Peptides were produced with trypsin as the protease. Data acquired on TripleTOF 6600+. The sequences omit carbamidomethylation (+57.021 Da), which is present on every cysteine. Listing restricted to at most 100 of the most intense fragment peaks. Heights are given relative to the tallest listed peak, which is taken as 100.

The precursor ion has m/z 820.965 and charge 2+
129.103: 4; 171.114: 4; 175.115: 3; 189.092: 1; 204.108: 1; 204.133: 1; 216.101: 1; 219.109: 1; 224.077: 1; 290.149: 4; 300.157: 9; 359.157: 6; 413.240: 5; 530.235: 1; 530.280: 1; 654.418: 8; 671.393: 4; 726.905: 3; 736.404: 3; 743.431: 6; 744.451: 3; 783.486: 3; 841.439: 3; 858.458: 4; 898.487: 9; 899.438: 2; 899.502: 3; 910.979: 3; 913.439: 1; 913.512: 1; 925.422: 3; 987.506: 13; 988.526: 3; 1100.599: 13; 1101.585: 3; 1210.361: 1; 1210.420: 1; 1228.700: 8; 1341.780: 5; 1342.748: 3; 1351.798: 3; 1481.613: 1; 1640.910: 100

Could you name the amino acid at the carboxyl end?
R, that is, arginine.

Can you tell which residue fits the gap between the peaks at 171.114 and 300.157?
A difference of 129.043 is observed; it matches glutamate (E), residue mass 129.043.

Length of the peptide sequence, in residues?
Its length is 14 residues.

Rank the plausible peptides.
AVELKIEDQLLVDR
Match probability: 0.99

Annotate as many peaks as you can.
171.11 b2, 290.15 y2, 300.16 b3, 413.24 b4, 654.42 b6, 671.39 y11²⁺, 726.91 y12-H2O²⁺, 743.43 y6, 841.44 y7-NH3, 858.46 y7, 898.49 b8, 987.51 y8, 1100.60 y9, 1228.70 y10, 1341.78 y11, 1351.80 b12

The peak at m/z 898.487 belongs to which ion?
At m/z 898.487 the ion is b8, which denotes the first 8 residues (AVELKIED), charge 1+.

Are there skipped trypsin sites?
n = 1; after K5.

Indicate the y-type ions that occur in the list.
y2, y6, y7, y8, y9, y10 and y11.

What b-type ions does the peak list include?
b2, b3, b4, b6, b8 and b12.